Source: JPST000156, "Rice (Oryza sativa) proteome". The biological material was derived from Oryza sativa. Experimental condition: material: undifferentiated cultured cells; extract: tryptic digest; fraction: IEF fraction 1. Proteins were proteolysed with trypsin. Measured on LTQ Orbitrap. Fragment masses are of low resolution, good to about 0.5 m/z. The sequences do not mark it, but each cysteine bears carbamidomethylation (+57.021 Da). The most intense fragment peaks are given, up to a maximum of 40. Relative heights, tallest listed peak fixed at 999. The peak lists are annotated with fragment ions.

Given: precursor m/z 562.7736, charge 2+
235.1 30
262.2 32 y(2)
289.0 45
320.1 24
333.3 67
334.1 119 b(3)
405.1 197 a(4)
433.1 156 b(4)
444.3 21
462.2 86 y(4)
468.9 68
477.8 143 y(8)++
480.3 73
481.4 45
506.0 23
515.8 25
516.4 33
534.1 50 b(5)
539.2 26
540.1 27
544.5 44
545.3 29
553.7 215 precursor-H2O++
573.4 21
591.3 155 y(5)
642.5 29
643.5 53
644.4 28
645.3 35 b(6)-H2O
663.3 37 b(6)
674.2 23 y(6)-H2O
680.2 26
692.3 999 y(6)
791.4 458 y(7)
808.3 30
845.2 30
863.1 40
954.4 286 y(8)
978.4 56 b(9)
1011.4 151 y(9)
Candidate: LGYVTEEADK - 99%
Calculated mass: 1123.5397 Da
Matched intensity: 79%
Bond coverage: 8 of 9
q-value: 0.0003